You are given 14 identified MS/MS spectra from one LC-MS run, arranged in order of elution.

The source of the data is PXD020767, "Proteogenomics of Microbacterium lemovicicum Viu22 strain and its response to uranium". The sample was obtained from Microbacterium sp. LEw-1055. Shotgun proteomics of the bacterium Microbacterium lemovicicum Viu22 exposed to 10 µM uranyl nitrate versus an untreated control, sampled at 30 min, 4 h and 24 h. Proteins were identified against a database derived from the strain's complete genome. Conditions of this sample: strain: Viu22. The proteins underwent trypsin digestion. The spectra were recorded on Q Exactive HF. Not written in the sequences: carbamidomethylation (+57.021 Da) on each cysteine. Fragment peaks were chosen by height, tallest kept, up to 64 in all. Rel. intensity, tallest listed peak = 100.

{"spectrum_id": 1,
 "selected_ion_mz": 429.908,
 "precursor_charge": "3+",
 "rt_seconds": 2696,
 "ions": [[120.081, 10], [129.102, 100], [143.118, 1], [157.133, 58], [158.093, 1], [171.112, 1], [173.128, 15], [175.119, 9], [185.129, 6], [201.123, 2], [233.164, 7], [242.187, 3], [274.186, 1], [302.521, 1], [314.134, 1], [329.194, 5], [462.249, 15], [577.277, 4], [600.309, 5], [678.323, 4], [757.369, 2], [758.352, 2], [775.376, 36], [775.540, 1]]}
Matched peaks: a2 157.133, y7 775.376, internal IS-CO 173.128, y4 462.249, y1 175.119, b2 185.129, y6 678.323, y5 577.277, internal LK 242.187, y7-H2O 757.369, y7-NH3 758.352, internal IS 201.123, internal PTD 314.134, y1-NH3 158.093, y2 274.186
Candidates:
1. AISLKPTDGMVR (prob. 0.99)
Elemental formula: C55H98N16O17S
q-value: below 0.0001

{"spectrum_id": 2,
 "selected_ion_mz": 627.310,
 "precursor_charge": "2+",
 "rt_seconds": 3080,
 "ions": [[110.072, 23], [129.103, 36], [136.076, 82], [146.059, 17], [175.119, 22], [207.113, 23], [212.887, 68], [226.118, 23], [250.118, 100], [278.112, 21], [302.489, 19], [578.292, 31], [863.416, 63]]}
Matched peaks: a2 250.118, imm Y 136.076, y9 863.416, y6 578.292, y1 175.119, b2 278.112
Candidates:
1. NYLGLDGTSASR (prob. 0.90)
Elemental formula: C52H84N16O20
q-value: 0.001

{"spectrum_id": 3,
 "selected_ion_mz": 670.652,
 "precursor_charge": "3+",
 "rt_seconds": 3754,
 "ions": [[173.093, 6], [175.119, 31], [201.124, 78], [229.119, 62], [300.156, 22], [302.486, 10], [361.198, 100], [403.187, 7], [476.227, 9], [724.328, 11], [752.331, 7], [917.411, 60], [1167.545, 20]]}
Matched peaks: y2 361.198, a2 201.124, b2 229.119, y7 917.411, y1 175.119, b3 300.156, y9 1167.545, y3 476.227
Candidates:
1. VEAMFAGHHIPTQDDWR (prob. 0.90)
Elemental formula: C89H128N26O26S
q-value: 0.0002

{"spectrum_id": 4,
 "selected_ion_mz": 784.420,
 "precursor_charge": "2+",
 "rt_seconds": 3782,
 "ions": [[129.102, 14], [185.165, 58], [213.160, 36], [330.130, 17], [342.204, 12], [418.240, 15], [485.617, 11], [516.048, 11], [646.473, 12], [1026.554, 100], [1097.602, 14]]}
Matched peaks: y10 1026.554, a2 185.165, b2 213.160, internal EEA 330.130, y4 418.240, y11 1097.602, b3 342.204
Candidates:
1. VIEEAPSPIVDAATR (prob. 0.90)
Elemental formula: C68H114N18O24
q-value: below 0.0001

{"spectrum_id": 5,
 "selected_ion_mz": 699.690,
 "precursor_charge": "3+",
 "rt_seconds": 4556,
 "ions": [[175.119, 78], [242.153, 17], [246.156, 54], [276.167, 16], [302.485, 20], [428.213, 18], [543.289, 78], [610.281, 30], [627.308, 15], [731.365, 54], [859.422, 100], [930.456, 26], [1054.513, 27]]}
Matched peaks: y9 859.422, y1 175.119, y5 543.289, y2 246.156, y7 731.365, b7-NH3 610.281, b12 1054.513, y10 930.456, b7 627.308
Candidates:
1. LGNDAGVIGAADLAGASTPAEAR (prob. 0.90)
Elemental formula: C87H145N27O33
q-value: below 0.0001

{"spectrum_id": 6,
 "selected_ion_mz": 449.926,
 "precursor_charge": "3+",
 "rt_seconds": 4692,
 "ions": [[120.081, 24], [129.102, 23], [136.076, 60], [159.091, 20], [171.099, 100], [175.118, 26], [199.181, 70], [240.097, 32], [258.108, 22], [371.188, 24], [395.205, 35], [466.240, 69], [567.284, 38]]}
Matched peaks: a2 199.181, y4 466.240, imm Y 136.076, y5 567.284, y3 395.205, internal EQ-H2O 240.097, y1 175.118, internal EQ 258.108
Candidates:
1. IIEQAILTAYGR (prob. 0.90)
Elemental formula: C61H102N16O18
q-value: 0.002

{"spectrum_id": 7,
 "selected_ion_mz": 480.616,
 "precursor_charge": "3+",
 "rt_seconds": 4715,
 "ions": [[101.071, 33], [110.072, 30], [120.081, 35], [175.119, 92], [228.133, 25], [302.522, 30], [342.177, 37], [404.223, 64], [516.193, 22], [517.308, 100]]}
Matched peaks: y4 517.308, y1 175.119, y3 404.223, b3 342.177, imm Q 101.071, b2 228.133
Candidates:
1. INNVLGQALLTQR (prob. 0.90)
Elemental formula: C62H110N20O19
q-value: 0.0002

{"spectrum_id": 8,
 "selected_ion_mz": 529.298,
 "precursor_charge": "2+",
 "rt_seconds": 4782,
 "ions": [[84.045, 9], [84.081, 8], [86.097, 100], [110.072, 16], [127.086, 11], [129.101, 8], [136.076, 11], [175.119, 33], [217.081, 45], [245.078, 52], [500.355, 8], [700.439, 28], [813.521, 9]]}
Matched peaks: imm L/I 86.097, b2 245.078, a2 217.081, y1 175.119, y6 700.439, y7 813.521, imm E-H2O 84.045, y4 500.355
Candidates:
1. DELAEIIVR (prob. 0.99)
Elemental formula: C46H80N12O16
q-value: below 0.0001

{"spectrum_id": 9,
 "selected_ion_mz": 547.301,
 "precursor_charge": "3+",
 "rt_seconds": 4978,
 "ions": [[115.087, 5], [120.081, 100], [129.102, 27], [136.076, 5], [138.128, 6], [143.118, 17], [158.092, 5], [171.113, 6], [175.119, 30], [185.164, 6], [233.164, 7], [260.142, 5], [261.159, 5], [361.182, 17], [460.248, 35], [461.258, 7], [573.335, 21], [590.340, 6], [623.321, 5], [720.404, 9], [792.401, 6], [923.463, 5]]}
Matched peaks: imm F 120.081, y4 460.248, y1 175.119, y5 573.335, y3 361.182, y6 720.404, internal IF-CO 233.164, internal IF 261.159, internal MK 260.142, b5 623.321, y1-NH3 158.092, imm Y 136.076
Candidates:
1. VTMKYPSIFLVGER (prob. 0.90)
Elemental formula: C76H122N18O20S
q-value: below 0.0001

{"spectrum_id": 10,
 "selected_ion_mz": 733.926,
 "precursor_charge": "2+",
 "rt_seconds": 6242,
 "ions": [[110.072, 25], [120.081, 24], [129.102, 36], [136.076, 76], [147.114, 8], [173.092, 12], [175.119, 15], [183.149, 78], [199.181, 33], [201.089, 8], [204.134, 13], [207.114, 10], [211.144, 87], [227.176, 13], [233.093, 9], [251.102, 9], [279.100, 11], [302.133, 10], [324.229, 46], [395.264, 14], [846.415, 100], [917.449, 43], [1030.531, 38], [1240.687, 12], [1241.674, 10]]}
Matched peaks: y8 846.415, internal LP 211.144, internal LP-CO 183.149, b3 324.229, y9 917.449, y10 1030.531, a2 199.181, y1 175.119, internal PLLA 395.264, b2 227.176, y12 1240.687
Candidates:
1. ILPLLAPMSEVAGR (prob. 0.90)
Elemental formula: C66H115N17O18S
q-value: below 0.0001

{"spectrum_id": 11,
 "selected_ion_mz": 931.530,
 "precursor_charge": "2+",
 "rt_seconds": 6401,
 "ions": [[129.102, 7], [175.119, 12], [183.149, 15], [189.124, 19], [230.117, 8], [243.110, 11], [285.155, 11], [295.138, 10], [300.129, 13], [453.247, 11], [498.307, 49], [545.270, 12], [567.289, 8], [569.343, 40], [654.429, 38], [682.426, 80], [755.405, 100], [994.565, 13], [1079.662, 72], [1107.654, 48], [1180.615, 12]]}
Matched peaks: y10 755.405, b6 682.426, a11 1079.662, b4 498.307, b11 1107.654, b5 569.343, a6 654.429, y2 189.124, b10 994.565, y8 545.270, y4-H2O 285.155, internal GGGA 243.110, internal PLGGGA 453.247
Candidates:
1. RLLDAIPGASIPLGGGAGGGL (prob. 0.90)
Elemental formula: C82H140N24O25
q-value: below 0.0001

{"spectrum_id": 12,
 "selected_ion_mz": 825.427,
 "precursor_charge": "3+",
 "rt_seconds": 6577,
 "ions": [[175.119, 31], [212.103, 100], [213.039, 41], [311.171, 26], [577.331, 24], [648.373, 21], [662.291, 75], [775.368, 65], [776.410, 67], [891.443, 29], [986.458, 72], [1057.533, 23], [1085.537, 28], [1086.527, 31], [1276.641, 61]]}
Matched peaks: internal PN 212.103, b5 662.291, b8 986.458, b6 775.368, y12 1276.641, y1 175.119, y8 891.443, b9 1085.537, internal PNV 311.171, y5 577.331, y6 648.373
Candidates:
1. QRFDDLPNVIGQSIDQATSTLR (prob. 0.90)
Elemental formula: C105H172N32O37
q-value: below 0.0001

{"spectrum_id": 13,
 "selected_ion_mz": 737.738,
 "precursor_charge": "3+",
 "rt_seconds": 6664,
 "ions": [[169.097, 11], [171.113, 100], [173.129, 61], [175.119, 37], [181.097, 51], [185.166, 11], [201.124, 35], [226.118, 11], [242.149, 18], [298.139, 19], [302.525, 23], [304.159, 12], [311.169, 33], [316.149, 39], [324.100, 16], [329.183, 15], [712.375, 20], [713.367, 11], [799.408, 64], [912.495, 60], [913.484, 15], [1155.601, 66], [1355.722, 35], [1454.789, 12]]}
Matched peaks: b2 171.113, y11 1155.601, y7 799.408, internal SI-CO 173.129, y8 912.495, internal SID 316.149, y1 175.119, internal SI 201.124, y13 1355.722, b4-H2O 311.169, y6 712.375, internal SID-H2O 298.139, b3 242.149, b4 329.183, y14 1454.789, y2 304.159
Candidates:
1. IGASIDSIVSLGSVLSGTHLER (prob. 0.99)
Elemental formula: C95H163N27O33
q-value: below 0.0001

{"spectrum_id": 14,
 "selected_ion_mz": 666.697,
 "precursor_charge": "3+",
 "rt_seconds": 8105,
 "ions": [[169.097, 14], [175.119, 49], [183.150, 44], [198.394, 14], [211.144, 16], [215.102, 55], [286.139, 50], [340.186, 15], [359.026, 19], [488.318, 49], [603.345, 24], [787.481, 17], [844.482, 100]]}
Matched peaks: y8 844.482, b2 215.102, b3 286.139, y4 488.318, y1 175.119, internal PI-CO 183.150, y5 603.345, internal PI 211.144, internal PIE 340.186
Candidates:
1. VDAVTPIEETVGALDTLVR (prob. 0.90)
Elemental formula: C87H148N22O31
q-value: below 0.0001